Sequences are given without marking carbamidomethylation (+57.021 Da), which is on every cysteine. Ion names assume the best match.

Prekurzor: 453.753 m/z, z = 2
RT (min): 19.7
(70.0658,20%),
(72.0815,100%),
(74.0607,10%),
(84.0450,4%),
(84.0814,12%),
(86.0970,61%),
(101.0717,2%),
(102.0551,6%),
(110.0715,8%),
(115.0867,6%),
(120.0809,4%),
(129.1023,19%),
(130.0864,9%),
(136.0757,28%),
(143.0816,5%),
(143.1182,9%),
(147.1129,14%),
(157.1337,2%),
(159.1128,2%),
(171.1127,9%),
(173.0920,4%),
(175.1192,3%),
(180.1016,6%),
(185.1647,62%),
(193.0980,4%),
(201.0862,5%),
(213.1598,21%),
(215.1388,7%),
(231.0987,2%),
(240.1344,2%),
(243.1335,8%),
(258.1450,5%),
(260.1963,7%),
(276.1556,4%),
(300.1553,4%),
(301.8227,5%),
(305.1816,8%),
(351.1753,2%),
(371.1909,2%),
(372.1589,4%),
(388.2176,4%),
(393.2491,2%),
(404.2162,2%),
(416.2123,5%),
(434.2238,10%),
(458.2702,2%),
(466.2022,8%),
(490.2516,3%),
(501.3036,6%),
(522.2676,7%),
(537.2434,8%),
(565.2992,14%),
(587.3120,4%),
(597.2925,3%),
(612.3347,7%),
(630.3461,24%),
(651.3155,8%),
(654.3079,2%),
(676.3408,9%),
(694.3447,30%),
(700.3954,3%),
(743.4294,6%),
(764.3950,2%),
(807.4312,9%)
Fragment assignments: {"147.1129": "y1", "305.1816": "y3", "565.2992": "y5", "694.3447": "y6", "807.4312": "y7", "404.2162": "y7++", "213.1598": "b2", "129.1023": "y1-H2O", "130.0864": "y1-NH3", "388.2176": "y4-CH4SO", "501.3036": "y5-CH4SO", "630.3461": "y6-CH4SO", "743.4294": "y7-CH4SO", "185.1647": "a2", "215.1388": "int. LE-CO", "243.1335": "int. LE", "72.0815": "V immonium", "84.0450": "E-H2O immonium", "84.0814": "K-NH3 immonium", "86.0970": "L/I immonium", "102.0551": "E immonium"}
Candidate: VLEIM[Oxidation]SAK
Conf.: 99%
Elemental formula: C39H71N9O13S; Calculated monoisotopic mass: 905.4892 Da; Intensity explained: 64%; Backbone bonds with an ion: 5 of 7; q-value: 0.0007; Species: Sordaria macrospora; Observed mass: 905.491 Da
Likely co-fragmented peptide: HGGVDAM[Oxidation]SVDDLK [z=3] - y2 260.1963, b4 351.1753, b5 466.2022, y4 490.2516, b6 537.2434

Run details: Sample from Sordaria macrospora. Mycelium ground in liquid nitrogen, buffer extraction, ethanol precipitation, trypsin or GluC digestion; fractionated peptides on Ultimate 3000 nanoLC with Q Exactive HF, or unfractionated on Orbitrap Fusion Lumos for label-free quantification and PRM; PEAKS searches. Sample conditions: strain: R19027 (wild type); genotype: wild type; genome: PRJNA391581; material: mycelium; time: 7 days; medium: BMM liquid medium; method: trypsin digestion, pH 8. Peptides were generated by digestion with trypsin.